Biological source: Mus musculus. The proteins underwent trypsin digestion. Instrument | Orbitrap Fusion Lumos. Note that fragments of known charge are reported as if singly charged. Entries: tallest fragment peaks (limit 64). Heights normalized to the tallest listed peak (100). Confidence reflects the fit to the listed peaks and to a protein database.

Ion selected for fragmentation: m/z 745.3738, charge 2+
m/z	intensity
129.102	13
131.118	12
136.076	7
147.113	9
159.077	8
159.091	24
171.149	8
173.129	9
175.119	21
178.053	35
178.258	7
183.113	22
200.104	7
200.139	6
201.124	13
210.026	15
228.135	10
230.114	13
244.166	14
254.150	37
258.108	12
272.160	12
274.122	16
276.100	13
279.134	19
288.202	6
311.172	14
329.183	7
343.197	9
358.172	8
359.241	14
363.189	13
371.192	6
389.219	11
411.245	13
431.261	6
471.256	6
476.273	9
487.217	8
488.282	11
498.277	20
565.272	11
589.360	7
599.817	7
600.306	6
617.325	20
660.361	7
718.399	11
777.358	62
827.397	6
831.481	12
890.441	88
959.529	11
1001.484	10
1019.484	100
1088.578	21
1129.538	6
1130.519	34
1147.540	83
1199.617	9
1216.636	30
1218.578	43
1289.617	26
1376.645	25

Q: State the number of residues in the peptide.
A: Residues: 13.

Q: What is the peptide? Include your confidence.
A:
  ISAAQELC[Carbamidomethyl]EEALR, fairly high, 90%

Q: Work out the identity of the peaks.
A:
159.077	int(SA)
173.129	a2
175.119	y1
183.113	b2-H2O
200.104	int(AQ)
201.124	b2
230.114	int(SAA)
244.166	a3
254.150	b3-H2O
258.108	int(QE)
272.160	b3
274.122	int(LC[Carbamidomethyl])
288.202	y2
343.197	b4
358.172	int(SAAQ)
359.241	y3
371.192	int(QEL)
471.256	b5
488.282	y4
565.272	y9-H2O^2
617.325	y5
777.358	y6
890.441	y7
1019.484	y8
1129.538	y9-H2O
1130.519	y9-NH3
1147.540	y9
1218.578	y10
1289.617	y11
1376.645	y12

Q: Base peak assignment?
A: It is y8 at m/z 1019.484: the last 8 residues (ELCEEALR), charge 1+.

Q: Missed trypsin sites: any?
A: No missed sites.